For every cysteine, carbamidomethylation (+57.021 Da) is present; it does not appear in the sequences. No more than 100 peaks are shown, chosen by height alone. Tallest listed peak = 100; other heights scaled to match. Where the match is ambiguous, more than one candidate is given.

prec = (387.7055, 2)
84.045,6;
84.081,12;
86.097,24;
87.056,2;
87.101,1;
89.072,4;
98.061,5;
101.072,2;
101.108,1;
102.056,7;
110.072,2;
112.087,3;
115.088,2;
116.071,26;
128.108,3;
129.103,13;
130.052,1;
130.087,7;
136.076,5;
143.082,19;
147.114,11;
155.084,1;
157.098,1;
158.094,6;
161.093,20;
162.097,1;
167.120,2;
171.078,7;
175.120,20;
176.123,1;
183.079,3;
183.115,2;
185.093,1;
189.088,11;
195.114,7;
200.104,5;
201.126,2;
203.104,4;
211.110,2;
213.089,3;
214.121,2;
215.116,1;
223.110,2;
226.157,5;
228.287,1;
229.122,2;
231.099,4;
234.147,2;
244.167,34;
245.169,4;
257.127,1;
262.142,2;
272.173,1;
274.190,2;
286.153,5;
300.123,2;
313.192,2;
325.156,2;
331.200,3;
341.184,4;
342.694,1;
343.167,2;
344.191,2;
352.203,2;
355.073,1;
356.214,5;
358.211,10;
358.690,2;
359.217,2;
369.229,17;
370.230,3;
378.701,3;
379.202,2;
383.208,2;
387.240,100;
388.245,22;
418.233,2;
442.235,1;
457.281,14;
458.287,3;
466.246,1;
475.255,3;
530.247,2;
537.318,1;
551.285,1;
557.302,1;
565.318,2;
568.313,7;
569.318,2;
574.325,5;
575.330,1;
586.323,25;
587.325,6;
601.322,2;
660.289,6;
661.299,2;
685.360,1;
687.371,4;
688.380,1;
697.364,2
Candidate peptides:
1. STEVNPK (secure, 99%)
Formula: C32H55N9O13 | Monoisotopic mass: 773.3919 Da | Intensity explained: 38% | Cleavages seen: 6 of 6 | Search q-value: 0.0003 | Measured neutral mass: 773.396 Da | Order taken from the database: none
Assignments: y2 244.167, y5 586.323, a2 161.093, y4 457.281, y1-H2O 129.103, imm. K-NH3 84.081, y1 147.114, b2 189.088, y3 358.211, y5-H2O 568.313, b2-H2O 171.078, imm. E 102.056, y1-NH3 130.087, y5 isotope 587.325, imm. E-H2O 84.045, y2-H2O 226.157, y6 687.371, y3-NH3 341.184, y2 isotope 245.169, y4 isotope 458.287, prec-H2O++ 378.701, imm. N 87.056, b3-H2O 300.123, y5-H2O isotope 569.318, prec-H2O++ isotope 379.202, y6++ 344.191, y3 isotope 359.217, y6 isotope 688.380, imm. K 101.108, a2 isotope 162.097

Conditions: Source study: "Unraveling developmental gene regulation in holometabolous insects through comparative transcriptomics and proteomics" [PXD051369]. Sampled organism(s): Bombyx mori. Digestion of the proteins employed trypsin. Data were collected with HCD fragmentation on Orbitrap Exploris 480.